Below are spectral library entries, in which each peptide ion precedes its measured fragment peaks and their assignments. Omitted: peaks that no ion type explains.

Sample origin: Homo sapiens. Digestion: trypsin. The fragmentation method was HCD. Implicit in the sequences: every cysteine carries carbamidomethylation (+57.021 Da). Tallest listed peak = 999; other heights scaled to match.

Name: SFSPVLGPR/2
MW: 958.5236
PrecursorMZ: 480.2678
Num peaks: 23
120.081 135 imm F
157.096 60 int. SP-CO
169.133 103 int. PV-CO
175.119 21 y(1)
185.091 51 int. SP
197.129 96 int. PV
207.113 999 a(2)
235.107 372 b(2)
266.150 97 int. SPV-H2O
272.171 15 y(2)
284.159 63 int. SPV
312.167 16 y(3)-NH3
319.702 219 y(6)^2
322.139 74 b(3)
329.192 232 y(3)
354.213 187 y(7)-H2O^2
363.218 107 y(7)^2
367.233 44 int. PVLG
425.248 25 y(4)-NH3
442.276 497 y(4)
541.344 230 y(5)
638.397 862 y(6)
725.430 894 y(7)
Confidence: 99%